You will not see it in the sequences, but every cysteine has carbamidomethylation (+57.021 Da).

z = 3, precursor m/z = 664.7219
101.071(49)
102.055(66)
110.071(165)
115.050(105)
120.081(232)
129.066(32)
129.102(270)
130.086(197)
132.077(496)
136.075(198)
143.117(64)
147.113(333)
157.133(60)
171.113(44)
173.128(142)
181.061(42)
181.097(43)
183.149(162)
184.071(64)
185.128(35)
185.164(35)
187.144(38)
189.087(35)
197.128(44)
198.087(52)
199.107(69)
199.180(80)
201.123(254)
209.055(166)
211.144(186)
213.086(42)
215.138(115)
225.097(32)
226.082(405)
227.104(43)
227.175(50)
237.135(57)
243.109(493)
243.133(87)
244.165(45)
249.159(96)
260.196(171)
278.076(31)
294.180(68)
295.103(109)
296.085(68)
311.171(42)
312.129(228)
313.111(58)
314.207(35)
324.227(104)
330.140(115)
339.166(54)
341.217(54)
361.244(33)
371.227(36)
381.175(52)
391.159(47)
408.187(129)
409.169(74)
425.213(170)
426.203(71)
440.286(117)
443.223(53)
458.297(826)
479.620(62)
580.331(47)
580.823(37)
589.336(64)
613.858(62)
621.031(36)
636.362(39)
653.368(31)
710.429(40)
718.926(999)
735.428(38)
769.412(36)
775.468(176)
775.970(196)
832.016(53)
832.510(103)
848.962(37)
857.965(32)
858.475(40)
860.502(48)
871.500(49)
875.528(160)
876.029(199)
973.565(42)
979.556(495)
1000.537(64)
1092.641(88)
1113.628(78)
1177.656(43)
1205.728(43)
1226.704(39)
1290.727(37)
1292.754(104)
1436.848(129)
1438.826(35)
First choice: NQSLIPLLLEARADPTIK [very high]
Modified residues: none
Theoretical neutral mass: 1991.1415 Da
Share of listed intensity explained: 63%
From protein: Ankyrin repeat domain-containing protein 22 (ANKRD22, Q5VYY1)
Location: 147-164
Ion assignments: 101.07 imm Q | 102.06 imm E | 129.10 y1-H2O | 130.09 y1-NH3 | 147.11 y1 | 171.11 PT-CO internal | 173.13 SL-CO internal | 181.10 PT-H2O internal | 183.15 IP-CO internal | 187.14 TI-CO internal | 197.13 TI-H2O internal | 199.11 PT internal | 199.18 LI-CO internal | 201.12 SL internal | 211.14 IP internal | 213.09 DP internal | 215.14 TI internal | 225.10 b2-H2O | 226.08 b2-NH3 | 227.18 LI internal | 243.11 b2 | 243.13 LE internal | 260.20 y2 | 312.13 b3-H2O | 313.11 b3-NH3 | 314.21 SLI internal | 324.23 LIP internal | 330.14 b3 | 361.24 y3 | 425.21 b4-H2O | 426.20 b4-NH3 | 440.29 y4-H2O | 443.22 b4 | 458.30 y4 | 613.86 y11^2+ | 653.37 b6 | 718.93 y13^2+ | 775.47 y14^2+ | 775.97 y14^2+ isotope | 832.02 y15^2+ | 858.48 b16-NH3^2+ | 871.50 y8 | 875.53 y16^2+ | 876.03 y16^2+ isotope | 1000.54 y9 | 1113.63 y10 | 1226.70 y11 | 1436.85 y13

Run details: The sample material stems from Homo sapiens. Sample conditions: material: colorectal tissue, microdissected cells (FFPE); clinical group: normal mucosa. The protein sample was treated with trypsin for digestion. Fragmentation: HCD.